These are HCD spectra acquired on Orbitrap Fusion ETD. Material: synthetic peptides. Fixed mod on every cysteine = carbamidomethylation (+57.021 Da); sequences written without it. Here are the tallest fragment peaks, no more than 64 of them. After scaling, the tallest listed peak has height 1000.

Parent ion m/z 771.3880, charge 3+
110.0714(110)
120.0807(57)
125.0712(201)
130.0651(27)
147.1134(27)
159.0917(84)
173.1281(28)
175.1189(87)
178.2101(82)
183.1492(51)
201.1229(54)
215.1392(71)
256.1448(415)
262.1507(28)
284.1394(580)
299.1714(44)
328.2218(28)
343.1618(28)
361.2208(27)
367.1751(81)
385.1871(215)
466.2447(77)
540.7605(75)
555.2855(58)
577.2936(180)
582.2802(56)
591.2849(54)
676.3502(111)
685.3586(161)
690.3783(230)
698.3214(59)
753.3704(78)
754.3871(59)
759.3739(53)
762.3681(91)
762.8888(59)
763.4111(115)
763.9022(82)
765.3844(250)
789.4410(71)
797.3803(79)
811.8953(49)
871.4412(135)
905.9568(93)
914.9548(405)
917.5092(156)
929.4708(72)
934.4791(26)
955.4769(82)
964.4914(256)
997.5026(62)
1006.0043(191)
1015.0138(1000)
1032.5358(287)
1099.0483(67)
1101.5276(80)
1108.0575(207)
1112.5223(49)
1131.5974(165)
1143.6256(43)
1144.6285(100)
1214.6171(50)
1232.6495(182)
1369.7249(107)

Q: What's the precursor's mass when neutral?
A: Taking the proton mass 1.00728 off the m/z and then multiplying by 3 gives 2311.142 Da.

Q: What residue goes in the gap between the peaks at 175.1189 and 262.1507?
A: Peak-to-peak difference 87.0318; matches serine (S), residue mass 87.0320.

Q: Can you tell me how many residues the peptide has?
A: Peptide length = 21 residues.

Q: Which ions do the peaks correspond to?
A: y1 at 175.1189, y2 at 262.1507, y3 at 361.2208, y5 at 577.2936, y6 at 690.3783, y7 at 789.4410, y8 at 917.5092, y9 at 1032.5358, y10 at 1131.5974, y11 at 1232.6495, y12 at 1369.7249, y12^2+ at 685.3586, y14^2+ at 763.4111, y16^2+ at 871.4412, y17^2+ at 914.9548, y18^2+ at 964.4914, y19^2+ at 1015.0138, y20^2+ at 1108.0575, b2 at 284.1394, b3 at 385.1871, b10^2+ at 540.7605, b11^2+ at 591.2849, b13^2+ at 698.3214, b14^2+ at 762.3681, b15^2+ at 811.8953, y12-H2O^2+ at 676.3502, y14-H2O^2+ at 754.3871, y17-H2O^2+ at 905.9568, y18-H2O^2+ at 955.4769, y19-H2O^2+ at 1006.0043, y20-H2O^2+ at 1099.0483, b3-H2O at 367.1751, b4-H2O at 466.2447, b11-H2O^2+ at 582.2802, a2 at 256.1448, precursor-H2O^3+ at 765.3844, TV-CO internal at 173.1281, TV internal at 201.1229, VDQ internal at 343.1618, H immonium at 110.0714, W immonium at 159.0917, y14^2+ iso1 at 763.9022

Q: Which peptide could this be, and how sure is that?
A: PWTVSSEGVHTVDQVLSEVSR
Assignment confidence: high, 99%
Also possible: none in contention

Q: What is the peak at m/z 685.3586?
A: The annotation at m/z 685.3586 is y12^2+, which stands for the last 12 residues (HTVDQVLSEVSR), charge 2+.

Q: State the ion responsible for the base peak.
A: The signal at m/z 1015.0138 is annotated y19^2+: the last 19 residues (TVSSEGVHTVDQVLSEVSR), charge 2+.

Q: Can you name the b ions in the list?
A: b2, b3, b10, b11, b13, b14 and b15.

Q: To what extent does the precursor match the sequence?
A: The calculated value is m/z 771.3888, and the resulting error is -1.0 ppm.